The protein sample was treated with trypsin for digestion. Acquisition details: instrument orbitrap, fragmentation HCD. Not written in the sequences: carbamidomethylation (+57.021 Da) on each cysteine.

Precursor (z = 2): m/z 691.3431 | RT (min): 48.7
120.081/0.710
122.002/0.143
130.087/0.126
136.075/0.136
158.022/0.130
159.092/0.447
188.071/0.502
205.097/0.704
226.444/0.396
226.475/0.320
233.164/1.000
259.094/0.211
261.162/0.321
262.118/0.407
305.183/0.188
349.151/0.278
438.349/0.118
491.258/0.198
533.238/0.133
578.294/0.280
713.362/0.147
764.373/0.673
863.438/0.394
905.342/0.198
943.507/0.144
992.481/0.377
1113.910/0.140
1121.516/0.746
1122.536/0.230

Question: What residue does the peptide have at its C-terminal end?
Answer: The residue is lysine (K).

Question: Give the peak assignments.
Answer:
  120.081 F immonium
  130.087 y1-NH3
  159.092 W immonium
  233.164 a2
  259.094 EE internal
  261.162 b2
  305.183 y3
  491.258 y4
  578.294 y5
  764.373 y6
  863.438 y7
  992.481 y8
  1121.516 y9

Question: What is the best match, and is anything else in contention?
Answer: LFEEVWSWGTK, 99%

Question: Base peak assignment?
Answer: m/z 233.164 is identified as a2, representing the first 2 residues (LF), charge 1+, minus CO.

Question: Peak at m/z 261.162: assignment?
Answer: That's b2 at m/z 261.162, in other words the first 2 residues (LF), charge 1+.

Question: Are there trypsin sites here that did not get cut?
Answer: Zero.